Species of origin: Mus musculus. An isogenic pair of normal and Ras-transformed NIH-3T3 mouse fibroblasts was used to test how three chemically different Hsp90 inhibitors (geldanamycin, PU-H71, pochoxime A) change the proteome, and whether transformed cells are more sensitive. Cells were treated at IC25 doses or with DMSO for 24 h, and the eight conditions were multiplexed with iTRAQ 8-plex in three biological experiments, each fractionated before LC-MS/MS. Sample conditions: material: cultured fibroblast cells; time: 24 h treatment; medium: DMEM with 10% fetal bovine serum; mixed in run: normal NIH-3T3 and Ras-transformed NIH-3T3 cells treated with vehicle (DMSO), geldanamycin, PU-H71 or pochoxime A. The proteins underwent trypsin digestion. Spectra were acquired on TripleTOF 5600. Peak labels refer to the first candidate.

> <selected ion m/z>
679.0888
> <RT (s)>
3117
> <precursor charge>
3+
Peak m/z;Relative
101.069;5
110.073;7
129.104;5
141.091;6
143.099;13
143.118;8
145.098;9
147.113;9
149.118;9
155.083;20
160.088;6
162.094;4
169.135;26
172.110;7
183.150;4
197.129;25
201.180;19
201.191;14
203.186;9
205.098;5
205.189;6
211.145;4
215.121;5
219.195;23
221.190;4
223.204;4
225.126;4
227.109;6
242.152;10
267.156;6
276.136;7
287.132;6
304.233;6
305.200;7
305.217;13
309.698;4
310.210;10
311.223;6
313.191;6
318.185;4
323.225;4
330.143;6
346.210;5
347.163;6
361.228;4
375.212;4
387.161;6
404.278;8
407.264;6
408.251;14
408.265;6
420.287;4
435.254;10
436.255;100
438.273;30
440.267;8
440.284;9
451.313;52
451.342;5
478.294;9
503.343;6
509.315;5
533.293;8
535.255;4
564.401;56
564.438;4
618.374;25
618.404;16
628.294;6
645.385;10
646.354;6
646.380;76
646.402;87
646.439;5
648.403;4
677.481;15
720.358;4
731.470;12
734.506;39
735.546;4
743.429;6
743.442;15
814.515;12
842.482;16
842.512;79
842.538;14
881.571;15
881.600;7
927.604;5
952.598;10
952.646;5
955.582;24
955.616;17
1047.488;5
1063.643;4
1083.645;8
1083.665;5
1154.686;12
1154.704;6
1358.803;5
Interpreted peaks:
101.069 imm(Q)
197.129 int. PV
205.098 int. FG
310.210 int. IPV
407.264 int. PIPV
408.265 a1
436.255 b1
451.313 y1
533.293 b2
564.401 y2
618.404 a3
646.380 b3
648.403 int. PIPVIQ
677.481 y3
734.506 y4
743.442 b4
814.515 a5
842.512 b5
881.571 y5
952.598 y6
955.582 b6
1063.643 y7-NH3
1083.645 b7
1154.686 b8
1358.803 b10
Match: (itraq8)-MPIPVIQAFGILK(itraq8)
P(correct): 99%
Modifications: an iTRAQ 8-plex tag on the N-terminus and an iTRAQ 8-plex tag on K13 | Monoisotopic mass: 2034.2525 Da | Cleavages seen: 12 of 12 | Taxon: Mus musculus | Observed mass: 2034.245 Da | Stretches of unproven order: none